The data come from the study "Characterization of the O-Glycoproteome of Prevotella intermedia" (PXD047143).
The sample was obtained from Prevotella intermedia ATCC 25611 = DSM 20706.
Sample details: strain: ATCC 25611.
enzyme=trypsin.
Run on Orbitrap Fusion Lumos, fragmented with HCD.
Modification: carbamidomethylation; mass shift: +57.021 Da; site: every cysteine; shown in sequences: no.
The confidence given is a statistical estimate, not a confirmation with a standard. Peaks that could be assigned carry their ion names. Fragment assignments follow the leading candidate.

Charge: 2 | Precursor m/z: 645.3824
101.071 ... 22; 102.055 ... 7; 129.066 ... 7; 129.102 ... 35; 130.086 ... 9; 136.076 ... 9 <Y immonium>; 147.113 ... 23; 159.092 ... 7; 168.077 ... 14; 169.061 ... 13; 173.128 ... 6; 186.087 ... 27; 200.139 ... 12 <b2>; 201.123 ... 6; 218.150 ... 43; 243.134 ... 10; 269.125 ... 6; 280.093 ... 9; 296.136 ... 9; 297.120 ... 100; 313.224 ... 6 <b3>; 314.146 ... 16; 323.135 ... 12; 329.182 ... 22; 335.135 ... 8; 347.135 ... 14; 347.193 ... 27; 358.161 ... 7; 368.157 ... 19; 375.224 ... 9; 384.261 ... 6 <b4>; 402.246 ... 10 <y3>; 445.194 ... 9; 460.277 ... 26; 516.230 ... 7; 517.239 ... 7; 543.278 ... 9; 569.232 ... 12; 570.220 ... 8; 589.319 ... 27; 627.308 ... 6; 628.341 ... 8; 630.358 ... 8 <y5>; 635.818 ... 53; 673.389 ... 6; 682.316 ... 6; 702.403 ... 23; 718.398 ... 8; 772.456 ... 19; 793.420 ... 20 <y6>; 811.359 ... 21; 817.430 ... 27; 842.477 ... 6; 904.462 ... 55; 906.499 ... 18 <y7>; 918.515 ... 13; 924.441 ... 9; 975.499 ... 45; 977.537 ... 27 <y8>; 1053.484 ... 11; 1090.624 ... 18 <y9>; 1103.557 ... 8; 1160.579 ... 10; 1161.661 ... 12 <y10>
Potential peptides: {"KAIALYLDLNR": "90%"}
Modifications: none
Molecular formula: C59H100N16O16
Theoretical neutral mass: 1288.7503 Da
Error: -0.1 ppm
Share of listed intensity explained: 14%
Measured neutral mass: 1288.750 Da
Order not fixed by the main ion series: L7-D8, L9-R11